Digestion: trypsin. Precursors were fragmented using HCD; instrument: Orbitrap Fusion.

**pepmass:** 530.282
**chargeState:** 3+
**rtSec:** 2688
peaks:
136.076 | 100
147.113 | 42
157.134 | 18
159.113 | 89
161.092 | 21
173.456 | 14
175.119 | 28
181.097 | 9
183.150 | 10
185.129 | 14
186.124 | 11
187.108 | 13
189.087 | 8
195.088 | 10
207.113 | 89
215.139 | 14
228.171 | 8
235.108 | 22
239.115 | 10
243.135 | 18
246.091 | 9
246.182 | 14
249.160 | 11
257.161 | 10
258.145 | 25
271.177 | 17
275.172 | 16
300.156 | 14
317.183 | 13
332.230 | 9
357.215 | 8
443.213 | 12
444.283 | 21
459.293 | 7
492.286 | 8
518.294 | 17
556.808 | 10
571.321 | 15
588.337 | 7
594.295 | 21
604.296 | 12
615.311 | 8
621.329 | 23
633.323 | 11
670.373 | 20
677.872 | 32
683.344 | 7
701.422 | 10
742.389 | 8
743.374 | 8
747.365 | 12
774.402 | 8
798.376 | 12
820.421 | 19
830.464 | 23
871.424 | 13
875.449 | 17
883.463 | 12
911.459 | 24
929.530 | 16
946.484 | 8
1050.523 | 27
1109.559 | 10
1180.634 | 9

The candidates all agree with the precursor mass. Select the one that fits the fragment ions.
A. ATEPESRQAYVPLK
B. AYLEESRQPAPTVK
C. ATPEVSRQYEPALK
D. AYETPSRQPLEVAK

B - AYLEESRQPAPTVK.

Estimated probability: 0.99
Identified fragments: 136.076 -> Imm-Y | 147.113 -> y(1) | 207.113 -> a(2) | 235.108 -> b(2) | 246.182 -> y(2) | 249.160 -> y(5)-H2O++ | 444.283 -> y(4) | 492.286 -> y(9)++ | 556.808 -> y(10)++ | 621.329 -> y(11)++ | 677.872 -> y(12)++
Likely also present: KVELEAIQK, charge 2, m/z 529.32; its peaks: 228.171 -> b(2) | 275.172 -> y(2) | 357.215 -> b(3) | 459.293 -> y(4) | 588.337 -> y(5) | 701.422 -> y(6) | 830.464 -> y(7) | 929.530 -> y(8)